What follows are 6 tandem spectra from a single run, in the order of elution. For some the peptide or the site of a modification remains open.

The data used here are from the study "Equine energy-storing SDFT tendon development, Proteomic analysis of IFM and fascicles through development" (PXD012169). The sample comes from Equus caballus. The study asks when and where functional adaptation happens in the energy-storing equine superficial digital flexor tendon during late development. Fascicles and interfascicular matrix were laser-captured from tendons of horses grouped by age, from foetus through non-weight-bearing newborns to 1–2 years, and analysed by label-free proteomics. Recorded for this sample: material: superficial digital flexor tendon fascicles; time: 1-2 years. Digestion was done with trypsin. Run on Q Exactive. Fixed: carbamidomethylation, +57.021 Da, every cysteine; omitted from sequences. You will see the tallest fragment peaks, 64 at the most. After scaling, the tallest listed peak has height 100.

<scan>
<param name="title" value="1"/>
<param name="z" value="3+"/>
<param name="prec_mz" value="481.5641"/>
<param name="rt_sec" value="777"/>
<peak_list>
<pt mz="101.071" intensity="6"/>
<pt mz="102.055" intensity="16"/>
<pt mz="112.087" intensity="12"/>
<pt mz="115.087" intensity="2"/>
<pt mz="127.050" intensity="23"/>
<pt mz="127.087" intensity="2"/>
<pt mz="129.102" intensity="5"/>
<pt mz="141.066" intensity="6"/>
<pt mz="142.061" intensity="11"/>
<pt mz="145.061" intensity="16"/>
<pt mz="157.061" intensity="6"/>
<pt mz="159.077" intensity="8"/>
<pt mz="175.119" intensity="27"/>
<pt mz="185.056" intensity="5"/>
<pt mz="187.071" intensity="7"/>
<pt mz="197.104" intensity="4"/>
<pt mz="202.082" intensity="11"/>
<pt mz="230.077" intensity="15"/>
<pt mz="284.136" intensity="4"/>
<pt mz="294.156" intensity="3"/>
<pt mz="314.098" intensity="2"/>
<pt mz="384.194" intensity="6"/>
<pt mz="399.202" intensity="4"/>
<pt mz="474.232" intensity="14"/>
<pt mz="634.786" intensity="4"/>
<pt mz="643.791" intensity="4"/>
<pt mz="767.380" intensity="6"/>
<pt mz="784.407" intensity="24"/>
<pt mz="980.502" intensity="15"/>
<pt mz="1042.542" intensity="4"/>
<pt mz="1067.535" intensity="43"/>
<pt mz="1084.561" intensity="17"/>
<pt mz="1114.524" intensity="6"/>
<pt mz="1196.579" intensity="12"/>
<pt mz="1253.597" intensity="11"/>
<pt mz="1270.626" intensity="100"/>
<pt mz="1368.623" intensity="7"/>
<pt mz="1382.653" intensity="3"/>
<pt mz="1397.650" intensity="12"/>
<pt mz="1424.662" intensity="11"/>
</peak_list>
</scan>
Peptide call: NGDRDPSSKSHSR
Confidence: 0.30
Alternatives: GDRGFP[+15.9949]GP[+15.9949]QGPP[+15.9949]GR (0.10); GDRGFP[+15.9949]GPQGP[+15.9949]P[+15.9949]GR (0.10); something unlisted (0.50)
Peaks accounted for under the best match:
| m/z | ion |
|---|---|
| 112.087 | immonium R-NH3 |
| 175.119 | y1+ |
| 399.202 | y3+ |
| 634.786 | b12++ |
| 1253.597 | y11-H2O+ |

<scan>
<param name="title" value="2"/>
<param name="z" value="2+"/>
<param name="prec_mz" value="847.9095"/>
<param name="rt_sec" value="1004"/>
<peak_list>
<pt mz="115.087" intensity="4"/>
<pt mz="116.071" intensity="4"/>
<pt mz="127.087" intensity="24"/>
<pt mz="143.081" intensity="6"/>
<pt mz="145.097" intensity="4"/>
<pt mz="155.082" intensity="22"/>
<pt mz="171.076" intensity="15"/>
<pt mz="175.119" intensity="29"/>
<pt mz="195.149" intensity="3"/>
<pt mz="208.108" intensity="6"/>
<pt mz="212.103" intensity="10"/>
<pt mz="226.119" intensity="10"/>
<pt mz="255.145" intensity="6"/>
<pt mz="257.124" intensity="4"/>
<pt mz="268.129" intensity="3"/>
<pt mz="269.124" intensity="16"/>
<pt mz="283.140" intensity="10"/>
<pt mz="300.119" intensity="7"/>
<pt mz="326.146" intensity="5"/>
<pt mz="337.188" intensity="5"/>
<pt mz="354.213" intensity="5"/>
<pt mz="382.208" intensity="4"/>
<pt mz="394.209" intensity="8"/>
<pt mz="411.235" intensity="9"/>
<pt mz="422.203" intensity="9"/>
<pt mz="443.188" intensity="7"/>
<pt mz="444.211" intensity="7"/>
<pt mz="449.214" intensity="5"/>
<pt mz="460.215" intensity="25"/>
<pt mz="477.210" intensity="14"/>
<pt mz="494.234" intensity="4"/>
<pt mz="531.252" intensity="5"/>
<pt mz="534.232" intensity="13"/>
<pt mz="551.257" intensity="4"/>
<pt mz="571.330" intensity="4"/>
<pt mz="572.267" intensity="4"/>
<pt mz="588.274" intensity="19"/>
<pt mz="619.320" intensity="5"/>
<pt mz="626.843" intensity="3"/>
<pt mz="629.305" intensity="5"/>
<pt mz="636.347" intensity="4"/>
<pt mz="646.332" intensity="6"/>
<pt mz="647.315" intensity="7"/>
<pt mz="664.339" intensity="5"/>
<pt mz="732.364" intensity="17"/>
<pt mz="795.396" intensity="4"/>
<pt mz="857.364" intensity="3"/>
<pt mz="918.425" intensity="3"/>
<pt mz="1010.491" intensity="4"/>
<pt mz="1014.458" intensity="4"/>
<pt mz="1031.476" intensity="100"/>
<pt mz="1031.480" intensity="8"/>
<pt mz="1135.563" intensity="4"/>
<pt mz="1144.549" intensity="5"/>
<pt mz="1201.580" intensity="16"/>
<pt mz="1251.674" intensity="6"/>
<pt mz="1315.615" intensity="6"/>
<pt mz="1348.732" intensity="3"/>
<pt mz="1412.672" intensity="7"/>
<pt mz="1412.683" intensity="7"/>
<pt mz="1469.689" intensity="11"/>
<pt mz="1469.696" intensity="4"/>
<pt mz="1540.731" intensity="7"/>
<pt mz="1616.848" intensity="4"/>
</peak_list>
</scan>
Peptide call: not identified

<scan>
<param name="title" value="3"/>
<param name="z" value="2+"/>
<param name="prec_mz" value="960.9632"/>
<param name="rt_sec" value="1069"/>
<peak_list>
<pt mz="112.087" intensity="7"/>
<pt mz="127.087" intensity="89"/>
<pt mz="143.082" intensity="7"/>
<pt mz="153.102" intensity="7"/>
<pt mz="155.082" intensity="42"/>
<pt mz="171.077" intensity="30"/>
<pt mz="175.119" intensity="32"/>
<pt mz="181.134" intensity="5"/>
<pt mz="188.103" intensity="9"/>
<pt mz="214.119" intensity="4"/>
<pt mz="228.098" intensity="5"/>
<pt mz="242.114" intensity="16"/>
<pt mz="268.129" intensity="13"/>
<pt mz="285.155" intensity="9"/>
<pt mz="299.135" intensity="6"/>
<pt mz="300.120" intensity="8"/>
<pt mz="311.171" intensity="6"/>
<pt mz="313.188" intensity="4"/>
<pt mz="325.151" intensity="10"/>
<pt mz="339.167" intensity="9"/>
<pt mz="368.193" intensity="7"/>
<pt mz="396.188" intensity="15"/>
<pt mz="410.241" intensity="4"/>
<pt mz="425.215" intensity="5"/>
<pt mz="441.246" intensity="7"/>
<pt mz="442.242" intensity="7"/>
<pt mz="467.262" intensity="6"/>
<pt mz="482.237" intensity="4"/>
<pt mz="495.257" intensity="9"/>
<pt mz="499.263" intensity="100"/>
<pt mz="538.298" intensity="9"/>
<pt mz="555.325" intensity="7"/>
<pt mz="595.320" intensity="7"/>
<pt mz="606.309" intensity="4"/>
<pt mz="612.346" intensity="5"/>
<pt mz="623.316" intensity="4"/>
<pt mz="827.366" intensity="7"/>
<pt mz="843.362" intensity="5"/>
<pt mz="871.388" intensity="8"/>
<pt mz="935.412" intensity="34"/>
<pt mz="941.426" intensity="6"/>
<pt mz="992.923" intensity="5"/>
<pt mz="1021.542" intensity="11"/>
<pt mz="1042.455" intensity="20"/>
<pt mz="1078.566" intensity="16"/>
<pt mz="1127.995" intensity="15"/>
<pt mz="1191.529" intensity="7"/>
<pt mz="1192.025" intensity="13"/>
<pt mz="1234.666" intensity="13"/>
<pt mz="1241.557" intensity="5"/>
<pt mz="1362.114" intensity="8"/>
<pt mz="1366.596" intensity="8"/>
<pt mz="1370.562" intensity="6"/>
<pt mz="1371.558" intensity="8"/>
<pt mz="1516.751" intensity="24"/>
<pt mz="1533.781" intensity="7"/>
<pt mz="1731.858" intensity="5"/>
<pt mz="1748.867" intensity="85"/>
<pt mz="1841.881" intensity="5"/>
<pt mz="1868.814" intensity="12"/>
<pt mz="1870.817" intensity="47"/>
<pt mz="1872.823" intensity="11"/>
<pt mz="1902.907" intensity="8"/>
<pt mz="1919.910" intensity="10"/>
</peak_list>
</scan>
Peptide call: GDSGAP[+15.9949]GERGPP[+15.9949]GAAGPP[+15.9949]GLR
Confidence: 0.35
Alternatives: something unlisted (0.65)
Peaks accounted for:
| m/z | ion |
|---|---|
| 112.087 | immonium R-NH3 |
| 175.119 | y1+ |
| 242.114 | internal-GAP[+15.9949] |
| 268.129 | internal-GPP[+15.9949] |
| 299.135 | internal-GAP[+15.9949]G |
| 300.120 | internal-P[+15.9949]GE |
| 325.151 | internal-GPP[+15.9949]G |
| 339.167 | internal-PP[+15.9949]GA |
| 441.246 | y4-NH3+ |
| 538.298 | y5-NH3+ |
| 555.325 | y5+ |
| 595.320 | y6-NH3+ |
| 612.346 | y6+ |
| 843.362 | b9+ |
| 1021.542 | y11+ |
| 1078.566 | y12+ |
| 1234.666 | y13+ |
| 1366.596 | b16+ |
| 1516.751 | y16-NH3+ |
| 1533.781 | y16+ |
| 1748.867 | y19+ |

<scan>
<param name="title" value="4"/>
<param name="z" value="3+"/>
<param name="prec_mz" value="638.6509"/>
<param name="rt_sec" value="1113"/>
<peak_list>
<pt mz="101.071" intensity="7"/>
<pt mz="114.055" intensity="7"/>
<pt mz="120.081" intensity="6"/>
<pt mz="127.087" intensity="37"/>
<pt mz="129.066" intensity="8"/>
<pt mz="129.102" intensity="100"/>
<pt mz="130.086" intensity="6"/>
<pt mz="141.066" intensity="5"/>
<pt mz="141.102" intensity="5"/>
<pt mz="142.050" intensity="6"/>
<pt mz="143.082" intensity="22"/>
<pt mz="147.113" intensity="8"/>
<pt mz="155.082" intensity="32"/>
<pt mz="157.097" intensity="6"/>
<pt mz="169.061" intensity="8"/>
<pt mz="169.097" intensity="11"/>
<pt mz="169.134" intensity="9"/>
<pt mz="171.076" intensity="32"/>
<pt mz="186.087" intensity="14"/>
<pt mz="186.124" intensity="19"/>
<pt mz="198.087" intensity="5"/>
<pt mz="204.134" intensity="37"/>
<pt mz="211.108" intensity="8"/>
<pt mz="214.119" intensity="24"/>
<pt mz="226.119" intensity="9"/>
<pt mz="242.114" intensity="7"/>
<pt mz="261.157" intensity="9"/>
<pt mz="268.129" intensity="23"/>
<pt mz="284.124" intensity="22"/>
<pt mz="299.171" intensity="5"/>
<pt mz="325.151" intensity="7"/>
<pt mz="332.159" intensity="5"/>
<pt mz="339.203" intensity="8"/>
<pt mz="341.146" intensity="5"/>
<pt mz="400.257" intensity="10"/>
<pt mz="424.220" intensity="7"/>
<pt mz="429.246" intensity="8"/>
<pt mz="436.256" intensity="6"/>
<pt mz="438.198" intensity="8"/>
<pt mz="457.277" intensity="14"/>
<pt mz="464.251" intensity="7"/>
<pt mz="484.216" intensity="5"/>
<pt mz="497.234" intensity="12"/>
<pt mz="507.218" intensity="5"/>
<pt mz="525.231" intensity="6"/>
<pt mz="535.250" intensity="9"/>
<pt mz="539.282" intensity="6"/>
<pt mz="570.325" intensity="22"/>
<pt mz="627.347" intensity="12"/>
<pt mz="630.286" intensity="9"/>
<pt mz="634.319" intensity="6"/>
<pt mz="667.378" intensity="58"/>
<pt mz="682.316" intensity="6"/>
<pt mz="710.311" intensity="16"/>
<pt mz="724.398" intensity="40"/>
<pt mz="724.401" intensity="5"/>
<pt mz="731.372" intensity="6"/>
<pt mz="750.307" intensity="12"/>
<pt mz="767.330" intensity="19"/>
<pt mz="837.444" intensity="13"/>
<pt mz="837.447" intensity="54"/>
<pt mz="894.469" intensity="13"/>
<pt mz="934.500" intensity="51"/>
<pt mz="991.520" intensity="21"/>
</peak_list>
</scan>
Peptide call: AGEPGRHGKDGLMGSPGYK
Confidence: 0.20
Alternatives: GPP[+15.9949]GPP[+15.9949]GPPGEQGLP[+15.9949]GLEGR (0.05); GPP[+15.9949]GPP[+15.9949]GPP[+15.9949]GEQGLPGLEGR (0.05); something unlisted (0.70)
Peaks accounted for under the best match:
| m/z | ion |
|---|---|
| 101.071 | a2+ |
| 129.066 | b2+ |
| 129.102 | y1-H2O+ |
| 130.086 | y1-NH3+ |
| 147.113 | y1+ |
| 464.251 | y4+ |
| 682.316 | b14++ |

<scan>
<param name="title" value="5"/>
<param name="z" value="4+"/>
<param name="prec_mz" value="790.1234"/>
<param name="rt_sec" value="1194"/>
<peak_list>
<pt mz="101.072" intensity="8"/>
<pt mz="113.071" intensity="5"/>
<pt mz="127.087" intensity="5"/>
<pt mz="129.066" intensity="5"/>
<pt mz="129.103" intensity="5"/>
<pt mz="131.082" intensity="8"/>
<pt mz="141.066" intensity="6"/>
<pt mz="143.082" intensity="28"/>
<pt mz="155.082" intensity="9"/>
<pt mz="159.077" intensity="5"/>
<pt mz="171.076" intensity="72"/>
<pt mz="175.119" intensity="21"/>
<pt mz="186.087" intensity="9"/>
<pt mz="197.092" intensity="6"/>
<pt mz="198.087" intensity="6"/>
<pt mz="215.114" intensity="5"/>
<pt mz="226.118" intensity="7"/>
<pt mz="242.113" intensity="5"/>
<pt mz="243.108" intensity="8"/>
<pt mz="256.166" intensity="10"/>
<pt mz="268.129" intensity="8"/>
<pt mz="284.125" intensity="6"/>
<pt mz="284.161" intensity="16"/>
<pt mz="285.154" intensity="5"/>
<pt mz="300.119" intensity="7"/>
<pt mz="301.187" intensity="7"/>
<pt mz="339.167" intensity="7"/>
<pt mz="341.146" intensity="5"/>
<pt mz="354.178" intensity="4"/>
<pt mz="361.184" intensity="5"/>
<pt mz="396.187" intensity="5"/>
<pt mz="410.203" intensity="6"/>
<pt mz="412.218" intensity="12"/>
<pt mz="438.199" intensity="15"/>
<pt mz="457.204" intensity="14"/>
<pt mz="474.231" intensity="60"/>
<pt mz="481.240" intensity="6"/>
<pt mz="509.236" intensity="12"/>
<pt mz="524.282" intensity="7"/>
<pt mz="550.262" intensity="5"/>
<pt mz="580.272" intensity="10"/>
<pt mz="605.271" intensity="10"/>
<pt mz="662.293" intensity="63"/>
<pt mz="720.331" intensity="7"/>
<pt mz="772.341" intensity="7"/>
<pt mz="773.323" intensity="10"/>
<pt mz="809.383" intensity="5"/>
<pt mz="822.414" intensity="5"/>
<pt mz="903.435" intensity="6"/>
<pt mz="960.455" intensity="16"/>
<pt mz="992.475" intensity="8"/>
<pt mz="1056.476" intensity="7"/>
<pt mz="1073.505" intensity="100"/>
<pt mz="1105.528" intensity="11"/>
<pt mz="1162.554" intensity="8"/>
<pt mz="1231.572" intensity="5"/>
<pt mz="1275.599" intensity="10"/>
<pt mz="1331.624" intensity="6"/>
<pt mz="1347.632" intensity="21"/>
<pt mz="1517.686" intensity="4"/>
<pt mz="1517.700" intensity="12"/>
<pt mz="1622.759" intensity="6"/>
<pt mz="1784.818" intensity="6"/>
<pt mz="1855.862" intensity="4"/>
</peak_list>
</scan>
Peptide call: GGAGPP[+15.9949]GP[+15.9949]EGGKGPAGAP[+15.9949]GPP[+15.9949]GAAGTP[+15.9949]GLQGMP[+15.9949]GER
Confidence: 0.15
Alternatives: GGAGP[+15.9949]P[+15.9949]GPEGGKGPAGAP[+15.9949]GPP[+15.9949]GAAGTP[+15.9949]GLQGMP[+15.9949]GER (0.15); something unlisted (0.70)
Peaks accounted for under the best match:
| m/z | ion |
|---|---|
| 101.072 | immonium Q |
| 127.087 | internal-GP-CO |
| 129.066 | internal-GA |
| 131.082 | internal-GT-CO |
| 141.066 | internal-GT-H2O |
| 143.082 | internal-AA |
| 155.082 | internal-GP |
| 159.077 | internal-GT |
| 171.076 | internal-P[+15.9949]G |
| 175.119 | y1+ |
| 186.087 | b3+ |
| 215.114 | a4+ |
| 226.118 | internal-AGP |
| 242.113 | internal-GAP[+15.9949] |
| 243.108 | b4+ |
| 268.129 | internal-GPP[+15.9949] |
| 284.125 | internal-P[+15.9949]GP[+15.9949] |
| 284.161 | internal-P[+15.9949]GL |
| 300.119 | internal-GP[+15.9949]E |
| 339.167 | internal-AGPP[+15.9949] |
| 361.184 | y3+ |
| 410.203 | internal-PAGAP[+15.9949] |
| 412.218 | internal-P[+15.9949]GLQ |
| 438.199 | internal-P[+15.9949]GPP[+15.9949]G |
| 457.204 | y4-NH3+ |
| 474.231 | y4+ |
| 509.236 | internal-P[+15.9949]GPP[+15.9949]GA |
| 605.271 | y5+ |
| 662.293 | y6+ |
| 773.323 | y7-NH3+ |
| 903.435 | y8+ |
| 960.455 | y9+ |
| 1056.476 | y10-NH3+ |
| 1073.505 | y10+ |
| 1231.572 | y12+ |
| 1347.632 | b17+ |
| 1517.700 | b19+ |
| 1622.759 | y17-H2O+ |
| 1784.818 | b22+ |
| 1855.862 | b23+ |

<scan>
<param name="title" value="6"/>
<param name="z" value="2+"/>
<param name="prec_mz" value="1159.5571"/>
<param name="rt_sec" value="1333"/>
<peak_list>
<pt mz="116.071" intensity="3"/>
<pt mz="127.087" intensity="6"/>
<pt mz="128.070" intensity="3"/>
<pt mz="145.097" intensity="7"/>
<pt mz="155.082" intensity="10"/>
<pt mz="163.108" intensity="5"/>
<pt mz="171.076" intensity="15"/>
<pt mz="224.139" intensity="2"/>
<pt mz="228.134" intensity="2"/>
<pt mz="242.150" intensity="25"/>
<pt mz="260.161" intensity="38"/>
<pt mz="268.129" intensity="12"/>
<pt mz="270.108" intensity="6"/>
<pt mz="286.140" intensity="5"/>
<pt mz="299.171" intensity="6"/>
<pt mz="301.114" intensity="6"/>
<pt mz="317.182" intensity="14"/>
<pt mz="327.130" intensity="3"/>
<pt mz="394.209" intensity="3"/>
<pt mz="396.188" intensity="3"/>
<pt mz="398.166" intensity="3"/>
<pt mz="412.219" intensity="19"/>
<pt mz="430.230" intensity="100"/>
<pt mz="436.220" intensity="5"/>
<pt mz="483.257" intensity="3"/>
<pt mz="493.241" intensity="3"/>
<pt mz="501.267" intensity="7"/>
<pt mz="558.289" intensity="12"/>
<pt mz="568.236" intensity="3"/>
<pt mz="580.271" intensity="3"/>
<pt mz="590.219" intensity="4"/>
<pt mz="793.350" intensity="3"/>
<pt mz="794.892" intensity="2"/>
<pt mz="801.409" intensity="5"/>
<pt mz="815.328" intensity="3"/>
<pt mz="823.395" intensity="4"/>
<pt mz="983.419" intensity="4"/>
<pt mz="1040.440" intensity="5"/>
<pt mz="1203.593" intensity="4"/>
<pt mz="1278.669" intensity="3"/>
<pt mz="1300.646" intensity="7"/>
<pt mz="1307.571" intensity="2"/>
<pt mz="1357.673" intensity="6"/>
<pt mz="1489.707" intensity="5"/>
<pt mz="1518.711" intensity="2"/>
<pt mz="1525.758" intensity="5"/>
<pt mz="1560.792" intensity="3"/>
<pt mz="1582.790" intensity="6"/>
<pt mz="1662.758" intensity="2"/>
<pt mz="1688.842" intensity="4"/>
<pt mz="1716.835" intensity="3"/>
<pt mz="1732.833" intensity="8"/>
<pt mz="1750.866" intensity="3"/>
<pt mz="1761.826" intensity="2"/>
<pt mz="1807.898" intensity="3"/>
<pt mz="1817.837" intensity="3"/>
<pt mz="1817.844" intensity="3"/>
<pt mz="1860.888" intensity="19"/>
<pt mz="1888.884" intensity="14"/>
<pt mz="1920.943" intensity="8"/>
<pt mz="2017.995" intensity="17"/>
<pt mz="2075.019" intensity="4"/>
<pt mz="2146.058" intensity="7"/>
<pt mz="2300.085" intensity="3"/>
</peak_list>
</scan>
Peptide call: AGMPGPP[+15.9949]GPVGPKGENGSVGEP[+15.9949]GP[+15.9949]K
Confidence: 0.30
Alternatives: something unlisted (0.70)
Peaks accounted for:
| m/z | ion |
|---|---|
| 242.150 | y2-H2O+ |
| 260.161 | y2+ |
| 268.129 | internal-GPP[+15.9949] |
| 286.140 | internal-VGE |
| 299.171 | y3-H2O+ |
| 301.114 | internal-GEN |
| 317.182 | y3+ |
| 412.219 | y4-H2O+ |
| 430.230 | y4+ |
| 580.271 | y12++ |
| 1807.898 | y19+ |
| 1860.888 | a21+ |
| 1888.884 | b21+ |